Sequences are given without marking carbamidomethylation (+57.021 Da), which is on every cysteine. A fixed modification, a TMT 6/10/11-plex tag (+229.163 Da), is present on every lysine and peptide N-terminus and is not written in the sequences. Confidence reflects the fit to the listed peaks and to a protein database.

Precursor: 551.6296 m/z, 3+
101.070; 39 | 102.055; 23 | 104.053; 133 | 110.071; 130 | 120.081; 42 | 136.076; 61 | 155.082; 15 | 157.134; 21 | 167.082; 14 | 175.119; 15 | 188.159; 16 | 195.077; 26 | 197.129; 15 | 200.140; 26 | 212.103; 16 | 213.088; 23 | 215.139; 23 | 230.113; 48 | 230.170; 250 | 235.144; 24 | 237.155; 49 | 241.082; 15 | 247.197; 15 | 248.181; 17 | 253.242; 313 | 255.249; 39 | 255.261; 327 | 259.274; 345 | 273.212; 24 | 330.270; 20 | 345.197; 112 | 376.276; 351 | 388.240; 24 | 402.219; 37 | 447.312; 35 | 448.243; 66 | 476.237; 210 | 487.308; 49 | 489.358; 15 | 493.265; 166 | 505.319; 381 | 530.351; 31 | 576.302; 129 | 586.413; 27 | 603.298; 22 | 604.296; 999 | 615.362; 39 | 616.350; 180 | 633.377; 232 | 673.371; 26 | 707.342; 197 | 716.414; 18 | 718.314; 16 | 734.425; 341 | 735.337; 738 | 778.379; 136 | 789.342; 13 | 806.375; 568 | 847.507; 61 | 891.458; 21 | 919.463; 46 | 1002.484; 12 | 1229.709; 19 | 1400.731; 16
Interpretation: DMQMAITQEK (prob. 0.99)
Precursor error: -0.6 ppm
Explained intensity: 73%
Bonds covered: 9 of 9
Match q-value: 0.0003
From protein: Rootletin (MGAL_10B030738, A0A8B6DTX0)
Protein positions: 1018-1027
Protein's organism: Mytilus galloprovincialis
Measured neutral mass: 1651.867 Da
Labelled peaks:
376.276 y1 +K
505.319 y2 +E
633.377 y3 +Q
734.425 y4 +T
847.507 y5 +I
345.197 b1 +D
476.237 b2 +M
604.296 b3 +Q
735.337 b4 +M
806.375 b5 +A
919.463 b6 +I
487.308 y2-H2O
615.362 y3-H2O
616.350 y3-NH3
716.414 y4-H2O
718.314 b4-NH3
789.342 b5-NH3
448.243 a2
576.302 a3
707.342 a4
778.379 a5
891.458 a6
197.129 int. IT-H2O
212.103 int. TQ-H2O
215.139 int. IT
230.113 int. TQ
101.070 immonium Q
102.055 immonium E
104.053 immonium M
230.170 whole tag

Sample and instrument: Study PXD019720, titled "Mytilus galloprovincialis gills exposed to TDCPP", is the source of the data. Source organism: Mytilus galloprovincialis. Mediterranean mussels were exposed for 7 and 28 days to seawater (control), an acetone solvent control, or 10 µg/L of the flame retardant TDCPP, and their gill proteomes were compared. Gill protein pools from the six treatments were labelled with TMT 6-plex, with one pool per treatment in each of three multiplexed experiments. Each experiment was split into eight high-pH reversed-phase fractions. Sample conditions: run type: fraction series; material: gills; mixed conditions: control, solvent control (acetone) and TDCPP 10 µg/L at 7 and 28 days; extract: high pH reversed-phase peptide fraction; fraction: fraction 4. enzyme=trypsin. Instrument: LTQ Orbitrap Elite.